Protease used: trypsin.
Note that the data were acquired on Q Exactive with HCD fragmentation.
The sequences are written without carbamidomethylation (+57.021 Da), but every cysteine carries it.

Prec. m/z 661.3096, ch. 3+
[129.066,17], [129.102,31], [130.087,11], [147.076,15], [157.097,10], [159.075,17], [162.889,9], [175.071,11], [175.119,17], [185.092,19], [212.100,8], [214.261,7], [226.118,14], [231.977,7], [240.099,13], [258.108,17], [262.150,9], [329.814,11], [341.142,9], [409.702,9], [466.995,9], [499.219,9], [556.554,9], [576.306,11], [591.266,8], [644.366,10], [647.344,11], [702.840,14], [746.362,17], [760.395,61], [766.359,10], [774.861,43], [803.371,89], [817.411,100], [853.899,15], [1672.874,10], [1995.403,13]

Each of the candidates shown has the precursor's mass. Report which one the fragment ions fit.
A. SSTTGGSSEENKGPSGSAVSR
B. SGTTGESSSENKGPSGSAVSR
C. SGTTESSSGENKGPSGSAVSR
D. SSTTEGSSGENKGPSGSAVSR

A
b and y ions that find a matching peak: 11 for A, 5 for B, 5 for C and 8 for D.

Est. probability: 99%
Ion assignments:
  147.076 a2
  157.097 PS-CO internal
  159.075 TG internal
  175.071 b2
  175.119 y1
  185.092 PS internal
  258.108 b3-H2O
  262.150 y2
  576.306 y6
  702.840 y14(2+)
  746.362 y15(2+)
  760.395 y8
  766.359 y16-NH3(2+)
  774.861 y16(2+)
  803.371 y17(2+)
  817.411 y9
  853.899 y18(2+)